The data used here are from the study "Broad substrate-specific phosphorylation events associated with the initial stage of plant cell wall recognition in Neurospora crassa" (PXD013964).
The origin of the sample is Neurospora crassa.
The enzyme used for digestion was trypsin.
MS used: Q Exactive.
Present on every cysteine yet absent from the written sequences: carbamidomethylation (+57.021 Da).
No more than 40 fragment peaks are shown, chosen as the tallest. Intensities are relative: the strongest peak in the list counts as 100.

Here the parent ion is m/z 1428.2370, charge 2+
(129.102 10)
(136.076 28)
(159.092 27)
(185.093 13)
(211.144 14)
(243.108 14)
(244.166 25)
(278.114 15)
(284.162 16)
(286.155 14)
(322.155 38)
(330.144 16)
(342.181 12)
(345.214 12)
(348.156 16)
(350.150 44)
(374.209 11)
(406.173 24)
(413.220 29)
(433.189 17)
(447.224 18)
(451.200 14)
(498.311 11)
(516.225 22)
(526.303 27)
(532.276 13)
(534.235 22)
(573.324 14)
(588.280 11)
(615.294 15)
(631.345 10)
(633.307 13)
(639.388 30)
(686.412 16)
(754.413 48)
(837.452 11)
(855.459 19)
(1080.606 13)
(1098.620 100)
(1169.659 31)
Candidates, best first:
#1 WYTTVYNQPIYSAVAPPFALLDTPK 90%
Molecular formula: C138H199N29O37
Theoretical neutral mass: 2854.4582 Da
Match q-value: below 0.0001
From protein: Elongation factor 1-gamma (NCU03826, Q7S7R7)
Residues: 188-212
Species: Neurospora crassa
Order taken from the database: W1-Y2, T4-V14, P16-A19, L21-D22, P24-K25
Annotated peaks:
y1-H2O	129.102
imm Y	136.076
imm W	159.092
internal PI	211.144
internal NQ	243.108
y2	244.166
internal YN	278.114
a2	322.155
internal PPF	342.181
y3	345.214
b2	350.150
internal PIY	374.209
internal YNQ	406.173
internal APPF	413.220
b3-H2O	433.189
b3	451.200
internal PPFAL	526.303
internal PIYSA	532.276
b4-H2O	534.235
y5	573.324
internal PIYSAV	631.345
b5-H2O	633.307
internal PPFALL	639.388
y6	686.412
y10-H2O	1080.606
y10	1098.620
y11	1169.659